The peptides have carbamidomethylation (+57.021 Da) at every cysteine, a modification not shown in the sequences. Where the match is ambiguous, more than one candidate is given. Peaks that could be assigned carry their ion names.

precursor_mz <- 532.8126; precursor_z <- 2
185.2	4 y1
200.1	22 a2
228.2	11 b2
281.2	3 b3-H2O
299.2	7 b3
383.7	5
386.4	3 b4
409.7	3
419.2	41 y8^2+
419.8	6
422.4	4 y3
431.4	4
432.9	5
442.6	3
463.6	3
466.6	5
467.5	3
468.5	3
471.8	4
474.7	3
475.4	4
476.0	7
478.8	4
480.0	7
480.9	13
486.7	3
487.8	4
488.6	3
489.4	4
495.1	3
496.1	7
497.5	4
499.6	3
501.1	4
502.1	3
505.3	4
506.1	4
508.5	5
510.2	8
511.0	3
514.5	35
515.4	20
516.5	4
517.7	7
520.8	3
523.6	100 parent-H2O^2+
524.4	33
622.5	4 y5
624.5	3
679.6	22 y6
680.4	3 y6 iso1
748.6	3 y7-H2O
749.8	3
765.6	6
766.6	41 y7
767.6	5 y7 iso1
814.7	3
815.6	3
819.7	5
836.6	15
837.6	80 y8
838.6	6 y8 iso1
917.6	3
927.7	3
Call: NIASGSITK(+8.01)R(+10.01) (very strong, 99%)
Modifications: a heavy SILAC label on K9 and a heavy SILAC label on R10
Mass error: +0.2 ppm
Bonds covered: 6 of 9
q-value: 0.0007

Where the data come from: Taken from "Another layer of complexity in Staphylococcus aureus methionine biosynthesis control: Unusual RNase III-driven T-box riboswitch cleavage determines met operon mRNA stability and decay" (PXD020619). The sample was prepared from Staphylococcus aureus subsp. aureus str. Newman. Glass-bead lysis, TCEP reduction, iodoacetamide alkylation, tryptic in-solution digest, C18 ZipTip desalting; nanoLC (20 cm C18, 180 min acetonitrile gradient) on Orbitrap Elite/Velos Pro, full scan at 60,000 resolution, top-20 CID MS/MS in ion trap. Enzyme: trypsin. Note that fragmentation was by CID. The fragment scans are low resolution (about ±0.5 m/z).